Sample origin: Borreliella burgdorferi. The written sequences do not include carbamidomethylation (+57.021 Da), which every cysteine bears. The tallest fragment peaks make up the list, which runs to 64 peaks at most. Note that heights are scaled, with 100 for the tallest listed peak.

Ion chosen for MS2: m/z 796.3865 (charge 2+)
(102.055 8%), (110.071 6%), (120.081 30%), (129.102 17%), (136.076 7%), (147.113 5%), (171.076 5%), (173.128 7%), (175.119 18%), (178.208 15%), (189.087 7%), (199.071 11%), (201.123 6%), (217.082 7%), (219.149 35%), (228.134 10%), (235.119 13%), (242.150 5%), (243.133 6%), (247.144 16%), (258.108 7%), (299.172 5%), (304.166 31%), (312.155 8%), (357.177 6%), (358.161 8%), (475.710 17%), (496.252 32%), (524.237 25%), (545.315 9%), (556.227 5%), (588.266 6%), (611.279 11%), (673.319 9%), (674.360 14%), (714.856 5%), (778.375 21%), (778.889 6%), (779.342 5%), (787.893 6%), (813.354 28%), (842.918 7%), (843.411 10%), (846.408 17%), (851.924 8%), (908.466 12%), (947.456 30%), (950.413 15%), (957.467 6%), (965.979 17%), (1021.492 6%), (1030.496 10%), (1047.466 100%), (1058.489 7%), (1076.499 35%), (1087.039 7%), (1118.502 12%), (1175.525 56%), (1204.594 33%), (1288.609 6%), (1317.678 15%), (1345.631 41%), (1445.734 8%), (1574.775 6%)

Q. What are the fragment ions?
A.
110.071: imm(H)
120.081: imm(F)
136.076: imm(Y)
175.119: y1
219.149: a2
228.134: GLG internal
235.119: PH internal
242.150: LGA internal
247.144: b2
299.172: GLGA internal
304.166: b3
475.710: y7(2+)
496.252: y4
524.237: y8(2+)
588.266: y10(2+)
611.279: y5
673.319: y12(2+)
813.354: y6
950.413: y7
1047.466: y8
1118.502: y9
1175.525: y10
1288.609: y11
1345.631: y12

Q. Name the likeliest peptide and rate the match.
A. {"FVGLGAPHW(+15.99)DSYAR": "secure, 99%"}

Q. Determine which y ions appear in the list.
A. y1, y4, y5, y6, y7, y8, y9, y10, y11 and y12.